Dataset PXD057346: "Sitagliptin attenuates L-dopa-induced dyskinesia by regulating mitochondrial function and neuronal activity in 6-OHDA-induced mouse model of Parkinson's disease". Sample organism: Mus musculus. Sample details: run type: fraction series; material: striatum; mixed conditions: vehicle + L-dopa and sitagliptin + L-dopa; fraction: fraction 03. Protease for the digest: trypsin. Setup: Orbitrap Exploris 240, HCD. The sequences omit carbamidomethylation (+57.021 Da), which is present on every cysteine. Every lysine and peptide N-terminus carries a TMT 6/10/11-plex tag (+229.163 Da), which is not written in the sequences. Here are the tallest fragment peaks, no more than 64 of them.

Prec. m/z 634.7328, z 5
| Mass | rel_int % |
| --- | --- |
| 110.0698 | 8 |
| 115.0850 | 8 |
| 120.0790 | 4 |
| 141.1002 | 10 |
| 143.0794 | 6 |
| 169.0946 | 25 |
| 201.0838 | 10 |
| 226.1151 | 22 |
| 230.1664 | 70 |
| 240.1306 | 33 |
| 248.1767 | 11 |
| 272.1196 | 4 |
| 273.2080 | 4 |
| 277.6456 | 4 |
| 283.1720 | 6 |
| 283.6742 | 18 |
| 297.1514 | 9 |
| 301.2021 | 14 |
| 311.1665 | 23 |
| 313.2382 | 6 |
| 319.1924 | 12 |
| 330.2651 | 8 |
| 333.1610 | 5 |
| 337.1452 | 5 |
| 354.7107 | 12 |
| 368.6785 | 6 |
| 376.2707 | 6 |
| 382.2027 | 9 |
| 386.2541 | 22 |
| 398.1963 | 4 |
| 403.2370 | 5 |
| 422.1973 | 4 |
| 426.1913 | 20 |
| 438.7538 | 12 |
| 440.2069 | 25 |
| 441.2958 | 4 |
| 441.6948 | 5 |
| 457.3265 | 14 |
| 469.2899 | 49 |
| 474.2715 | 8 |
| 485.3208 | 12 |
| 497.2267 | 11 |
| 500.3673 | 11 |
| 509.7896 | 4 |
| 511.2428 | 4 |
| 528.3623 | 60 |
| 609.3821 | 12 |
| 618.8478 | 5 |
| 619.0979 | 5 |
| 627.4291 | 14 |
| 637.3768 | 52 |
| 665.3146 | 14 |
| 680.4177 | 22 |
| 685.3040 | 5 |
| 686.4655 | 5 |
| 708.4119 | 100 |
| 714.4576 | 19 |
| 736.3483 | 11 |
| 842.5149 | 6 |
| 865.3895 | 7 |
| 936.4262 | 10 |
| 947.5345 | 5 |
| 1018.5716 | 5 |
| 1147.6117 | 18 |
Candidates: no peptide assigned
Precursor neutral mass: 3168.628 Da